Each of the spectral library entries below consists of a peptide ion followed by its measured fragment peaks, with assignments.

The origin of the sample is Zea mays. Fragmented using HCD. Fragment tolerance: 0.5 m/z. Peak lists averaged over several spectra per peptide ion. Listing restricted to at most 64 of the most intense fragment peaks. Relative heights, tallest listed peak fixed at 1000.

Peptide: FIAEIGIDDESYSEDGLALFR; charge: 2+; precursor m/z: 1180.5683
(120.2,329),(129.2,125),(159.0,133),(169.1,121),(175.1,315) = y1,(183.1,117),
(197.2,137),(201.0,198),(215.1,116),(233.2,520) = a2,(244.1,118),(257.1,152),
(261.1,372) = b2,(268.0,181),(283.0,112),(284.1,138),(285.1,1000),(301.1,171),
(315.1,149) = b3-NH3,(322.1,235) = y2,(332.2,278) = b3,(344.1,229),(351.2,113),(356.1,114),
(369.1,143),(372.1,157),(398.1,678),(399.1,178),(400.2,130),(401.2,128),
(435.3,259) = y3,(461.2,112) = b4,(472.2,117),(506.2,264) = y4,(530.2,112),(587.3,120),
(615.3,163),(632.3,136),(649.3,157),(676.4,790) = y6,(677.3,238) = y6 isotope,(762.4,125),
(771.5,278),(772.6,190),(791.4,181) = y7,(880.4,138),(920.6,132) = y8,(933.6,129),
(1007.5,484) = y9,(1008.5,228) = y9 isotope,(1144.6,573),(1145.6,386),(1146.5,172),(1170.5,235) = y10,
(1171.6,146),(1257.6,477) = y11,(1258.6,334) = y11 isotope,(1386.7,178) = y12,(1501.7,175) = y13,(1502.8,130) = y13 isotope,
(1521.9,154),(1522.9,139),(1616.8,314) = y14,(1617.8,277) = y14 isotope
Certainty: almost certain, 99%